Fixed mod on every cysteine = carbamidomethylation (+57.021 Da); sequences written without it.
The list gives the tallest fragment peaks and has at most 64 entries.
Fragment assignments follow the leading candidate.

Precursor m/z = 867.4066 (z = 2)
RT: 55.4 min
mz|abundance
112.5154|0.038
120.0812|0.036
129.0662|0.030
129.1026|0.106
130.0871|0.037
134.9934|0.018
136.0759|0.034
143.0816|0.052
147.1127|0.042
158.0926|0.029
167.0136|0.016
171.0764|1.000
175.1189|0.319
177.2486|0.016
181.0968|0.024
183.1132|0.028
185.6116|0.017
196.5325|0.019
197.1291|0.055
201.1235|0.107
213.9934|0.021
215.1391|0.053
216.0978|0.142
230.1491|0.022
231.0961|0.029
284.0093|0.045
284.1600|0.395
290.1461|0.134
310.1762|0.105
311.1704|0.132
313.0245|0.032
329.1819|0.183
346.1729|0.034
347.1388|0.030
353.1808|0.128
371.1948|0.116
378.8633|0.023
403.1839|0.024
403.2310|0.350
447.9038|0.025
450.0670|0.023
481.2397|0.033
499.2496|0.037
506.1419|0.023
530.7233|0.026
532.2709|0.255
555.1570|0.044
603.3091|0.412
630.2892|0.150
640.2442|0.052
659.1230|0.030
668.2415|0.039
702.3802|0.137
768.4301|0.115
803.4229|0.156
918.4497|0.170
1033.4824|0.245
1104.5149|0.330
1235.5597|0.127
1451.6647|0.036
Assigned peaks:
171.0764	b1
603.3091	y5
284.1600	b2
403.2310	y3
1104.5149	y10
175.1189	y1
532.2709	y4
1033.4824	y9
329.1819	int ISQ
918.4497	y8
803.4229	y7
630.2892	b5
216.0978	int SQ
702.3802	y6
290.1461	y2
311.1704	int ISQ-H2O
353.1808	b3-H2O
1235.5597	y11
371.1948	b3
201.1235	int IS
143.0816	a1
499.2496	b4
481.2397	b4-H2O
347.1388	int SQM
158.0926	y1-NH3
183.1132	int IS-H2O
Best hit: (ac)-QISQMADDTVAELDR
Chance of being right: 99%
Elemental formula: C70H116N20O29S; Precursor mass error: +2.8 ppm; Bonds covered: 14 of 14; Protein: Ribosome-recycling factor, mitochondrial (MRRF, Q96E11); Organism: Homo sapiens; Measured neutral mass: 1732.799 Da

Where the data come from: Species of origin: Homo sapiens. The sample was digested using trypsin. Peptide fragmentation: HCD.